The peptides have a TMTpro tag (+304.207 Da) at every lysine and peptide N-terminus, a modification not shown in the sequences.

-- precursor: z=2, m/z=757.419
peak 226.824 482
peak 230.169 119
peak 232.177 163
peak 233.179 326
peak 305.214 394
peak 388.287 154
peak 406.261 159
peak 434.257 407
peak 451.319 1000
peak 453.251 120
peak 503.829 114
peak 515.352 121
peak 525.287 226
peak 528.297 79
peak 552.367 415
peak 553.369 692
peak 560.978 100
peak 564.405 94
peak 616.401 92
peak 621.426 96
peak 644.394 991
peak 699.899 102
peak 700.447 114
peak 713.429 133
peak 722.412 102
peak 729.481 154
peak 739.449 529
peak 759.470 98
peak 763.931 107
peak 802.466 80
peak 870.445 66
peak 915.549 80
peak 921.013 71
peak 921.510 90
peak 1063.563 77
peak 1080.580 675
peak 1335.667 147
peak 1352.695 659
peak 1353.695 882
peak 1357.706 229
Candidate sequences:
1. EPLASLFYNR (90%)
Explained intensity: 28%; Bond coverage: 4 of 9; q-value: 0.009; Order taken from the database: P2-L3, A4-S5, F7-R10
Fragment matches: 305.214: whole tag, 406.261: a_1, 434.257: b_1, 616.401: a_3, 644.394: b_3, 802.466: b_5, 870.445: y_7, 915.549: b_6, 1063.563: y_9-17, 1080.580: y_9

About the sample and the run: Digestion enzyme: trypsin. The data come from Orbitrap Fusion Lumos.